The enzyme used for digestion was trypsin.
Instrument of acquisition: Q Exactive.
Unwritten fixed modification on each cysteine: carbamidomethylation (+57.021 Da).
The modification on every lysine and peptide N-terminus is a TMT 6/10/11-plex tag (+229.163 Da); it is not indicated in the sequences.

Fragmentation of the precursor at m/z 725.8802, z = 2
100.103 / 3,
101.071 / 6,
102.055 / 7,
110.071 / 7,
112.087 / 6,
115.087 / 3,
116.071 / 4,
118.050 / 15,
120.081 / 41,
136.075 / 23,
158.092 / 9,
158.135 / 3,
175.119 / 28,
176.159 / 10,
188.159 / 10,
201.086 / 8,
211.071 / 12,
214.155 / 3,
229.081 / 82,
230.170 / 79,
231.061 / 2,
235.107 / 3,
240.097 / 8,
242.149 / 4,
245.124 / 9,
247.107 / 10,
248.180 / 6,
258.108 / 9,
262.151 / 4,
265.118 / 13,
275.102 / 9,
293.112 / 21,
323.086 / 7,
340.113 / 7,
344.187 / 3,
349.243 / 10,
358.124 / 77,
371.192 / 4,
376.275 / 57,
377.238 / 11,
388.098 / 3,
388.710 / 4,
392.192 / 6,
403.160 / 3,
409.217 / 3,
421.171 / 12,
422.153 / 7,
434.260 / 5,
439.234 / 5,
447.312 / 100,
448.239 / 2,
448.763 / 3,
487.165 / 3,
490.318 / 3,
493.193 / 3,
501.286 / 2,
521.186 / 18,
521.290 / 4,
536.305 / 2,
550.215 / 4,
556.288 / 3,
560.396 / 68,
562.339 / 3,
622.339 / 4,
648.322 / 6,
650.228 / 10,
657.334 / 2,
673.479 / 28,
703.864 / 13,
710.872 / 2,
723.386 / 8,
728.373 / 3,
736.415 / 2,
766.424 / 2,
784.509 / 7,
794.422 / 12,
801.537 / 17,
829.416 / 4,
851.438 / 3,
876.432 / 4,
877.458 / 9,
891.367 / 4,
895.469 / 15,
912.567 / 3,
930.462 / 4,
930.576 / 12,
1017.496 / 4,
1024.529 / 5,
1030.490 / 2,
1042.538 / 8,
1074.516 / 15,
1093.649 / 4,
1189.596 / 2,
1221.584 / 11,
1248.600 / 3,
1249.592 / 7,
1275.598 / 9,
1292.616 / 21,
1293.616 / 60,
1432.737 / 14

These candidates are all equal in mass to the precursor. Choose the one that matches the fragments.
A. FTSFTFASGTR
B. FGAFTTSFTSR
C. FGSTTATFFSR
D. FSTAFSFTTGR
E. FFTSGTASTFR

The answer is FGSTTATFFSR, option C. A count of matched b and y ions gives 3 for A, 7 for B, 19 for C, 3 for D and 3 for E.

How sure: confident
Assigned peaks: tag ion 230.170; imm. F 120.081; y1 175.119; y10 1074.516; b7 895.469; b6 794.422; b1 377.238; a1 349.243; b7-18 877.458; y2-17 245.124; y1-17 158.092; b8 1042.538; b5 723.386; y3-17 392.192; imm. R-17 112.087; b2 434.260; b8-18 1024.529; b3 521.290; y8 930.462; b4 622.339; y7 829.416; y9 1017.496; y2 262.151; y6 728.373; y3 409.217; y4 556.288; y5 657.334; b9 1189.596; a6 766.424